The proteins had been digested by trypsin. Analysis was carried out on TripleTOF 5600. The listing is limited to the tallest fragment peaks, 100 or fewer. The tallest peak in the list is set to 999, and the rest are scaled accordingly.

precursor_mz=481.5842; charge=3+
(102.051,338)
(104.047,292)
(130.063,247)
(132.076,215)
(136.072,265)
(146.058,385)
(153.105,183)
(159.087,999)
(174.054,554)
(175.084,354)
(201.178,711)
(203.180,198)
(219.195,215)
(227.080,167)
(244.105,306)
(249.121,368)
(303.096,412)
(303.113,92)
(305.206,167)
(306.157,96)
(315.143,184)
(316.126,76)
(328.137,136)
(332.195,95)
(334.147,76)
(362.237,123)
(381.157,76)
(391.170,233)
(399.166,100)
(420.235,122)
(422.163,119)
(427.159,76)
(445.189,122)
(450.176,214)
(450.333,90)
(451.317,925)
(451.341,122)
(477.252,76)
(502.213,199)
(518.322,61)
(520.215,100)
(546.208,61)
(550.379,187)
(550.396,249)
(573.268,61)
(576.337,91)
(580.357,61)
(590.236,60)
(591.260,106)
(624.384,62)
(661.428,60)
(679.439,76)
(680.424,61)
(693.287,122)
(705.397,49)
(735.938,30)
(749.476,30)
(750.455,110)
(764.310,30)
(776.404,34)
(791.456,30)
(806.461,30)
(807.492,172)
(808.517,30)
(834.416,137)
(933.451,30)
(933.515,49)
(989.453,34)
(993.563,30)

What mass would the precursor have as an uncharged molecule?
Subtract 1.00728 from the m/z and multiply the result by 3: 1441.731 Da.

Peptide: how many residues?
Number of residues: 9.

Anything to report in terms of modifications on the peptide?
Yes, specifically acetylation on the N-terminus and an iTRAQ 8-plex tag on K9.

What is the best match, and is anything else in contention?
[Acetyl]-MEFWGAEVK[iTRAQ8plex]
Estimated probability: 0.99

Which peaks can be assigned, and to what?
b2 303.096
b3 450.176
y1 451.317
y2 550.379
y3-H2O 661.428
y3 679.439
y4 750.455
b6 764.310
y5 807.492
y6 993.563

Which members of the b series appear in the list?
b2, b3 and b6.

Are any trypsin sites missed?
No missed sites.

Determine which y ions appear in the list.
y1, y2, y3, y4, y5 and y6.